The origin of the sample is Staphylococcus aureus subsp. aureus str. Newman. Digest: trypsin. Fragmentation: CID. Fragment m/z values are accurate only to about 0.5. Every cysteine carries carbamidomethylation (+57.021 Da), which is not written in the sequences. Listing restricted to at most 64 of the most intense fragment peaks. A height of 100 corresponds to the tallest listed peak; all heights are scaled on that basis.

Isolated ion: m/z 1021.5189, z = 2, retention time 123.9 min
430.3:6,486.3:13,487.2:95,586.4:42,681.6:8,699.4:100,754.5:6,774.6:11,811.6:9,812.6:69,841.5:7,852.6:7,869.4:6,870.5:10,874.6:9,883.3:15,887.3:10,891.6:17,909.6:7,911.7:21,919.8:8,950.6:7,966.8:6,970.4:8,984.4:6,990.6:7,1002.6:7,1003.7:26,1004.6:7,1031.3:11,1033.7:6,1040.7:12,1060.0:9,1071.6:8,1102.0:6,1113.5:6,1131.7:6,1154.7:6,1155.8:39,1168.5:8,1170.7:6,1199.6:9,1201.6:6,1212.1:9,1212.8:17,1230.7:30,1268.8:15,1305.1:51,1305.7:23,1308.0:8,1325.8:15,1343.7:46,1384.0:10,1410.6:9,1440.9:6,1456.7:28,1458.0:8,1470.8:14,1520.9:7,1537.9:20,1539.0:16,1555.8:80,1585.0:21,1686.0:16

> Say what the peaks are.
y5 (487.2), y6 +V (586.4), y7 +L (699.4), y8 +I (812.6), y9 +V (911.7), y10 +E (1040.7), y11 +D (1155.8), y12 +I (1268.8), y13 +D (1384.0), y14 +S (1470.8), y15 +N (1585.0), y16 +T (1686.0), b8 (774.6), b10 +ID (1002.6), b11 +E (1131.7), b12 +V (1230.7), b13 +I (1343.7), b14 +L (1456.7), b15 +V (1555.8), y7-H2O (681.6), b9-H2O (869.4), b9-NH3 (870.5), b10-H2O (984.4), b11-H2O (1113.5), b13-H2O (1325.8), b15-H2O (1537.9), b15-H2O isotope (1539.0)

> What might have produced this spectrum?
DAGLTNSDIDEVILVGGSTR[Label:13C(6)15N(4)] 99%

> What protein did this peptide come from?
Chaperone protein DnaK (dnaK, A6QHC3), residues 296 to 315.

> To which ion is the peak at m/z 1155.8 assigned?
The ion y11 accounts for m/z 1155.8: the last 11 residues (DEVILVGGSTR), charge 1+.

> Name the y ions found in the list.
y5, y6, y7, y8, y9, y10, y11, y12, y13, y14, y15 and y16.